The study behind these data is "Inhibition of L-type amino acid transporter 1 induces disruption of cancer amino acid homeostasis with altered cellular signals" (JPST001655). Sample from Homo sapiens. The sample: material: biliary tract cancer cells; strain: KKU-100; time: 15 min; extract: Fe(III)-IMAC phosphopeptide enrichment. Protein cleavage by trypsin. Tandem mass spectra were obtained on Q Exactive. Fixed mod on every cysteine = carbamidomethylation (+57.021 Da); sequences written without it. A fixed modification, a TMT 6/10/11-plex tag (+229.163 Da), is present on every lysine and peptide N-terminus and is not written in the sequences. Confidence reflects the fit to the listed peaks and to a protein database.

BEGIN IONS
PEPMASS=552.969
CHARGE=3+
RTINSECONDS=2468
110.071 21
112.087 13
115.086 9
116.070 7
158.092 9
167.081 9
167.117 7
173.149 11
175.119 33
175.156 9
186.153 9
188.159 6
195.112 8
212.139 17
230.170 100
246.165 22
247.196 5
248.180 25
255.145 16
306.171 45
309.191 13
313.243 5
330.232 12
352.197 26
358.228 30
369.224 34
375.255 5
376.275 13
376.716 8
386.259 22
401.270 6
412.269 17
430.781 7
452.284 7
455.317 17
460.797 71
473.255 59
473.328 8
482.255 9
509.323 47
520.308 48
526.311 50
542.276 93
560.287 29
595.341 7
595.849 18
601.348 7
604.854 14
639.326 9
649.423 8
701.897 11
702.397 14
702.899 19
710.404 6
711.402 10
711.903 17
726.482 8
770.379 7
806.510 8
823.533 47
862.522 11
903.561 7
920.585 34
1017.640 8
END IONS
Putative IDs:
  QDS[Phospho]PPPKPPR [confident]
Formula: C65[13C]8H120N17[15N]2O22P; Calculated monoisotopic mass: 1655.8802 Da; Bond coverage: 8 of 9; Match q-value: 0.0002; Source protein: Tyrosine-protein phosphatase non-receptor type 12 (PTPN12, Q05209); Neutral mass: 1655.885 Da
Assigned peaks: 230.170 is intact tag; 542.276 is b3-98; 460.797 is y6^2; 473.255 is b2; 520.308 is parent-98^3; 823.533 is y5; 509.323 is y7^2; 369.224 is y3; 920.585 is y6; 175.119 is y1; 358.228 is b1; 352.197 is y3-17; 595.849 is b7-98^2; 455.317 is int PK; 412.269 is y5^2; 255.145 is y2-17; 112.087 is immonium R-17; 330.232 is a1; 639.326 is b4-98; 158.092 is y1-17; 726.482 is y4; 806.510 is y5-17; 195.112 is int PP; 1017.640 is y7; 649.423 is int PPPK; 903.561 is y6-17; 601.348 is y9-98^2; 167.117 is int PP-28; 452.284 is y6-17^2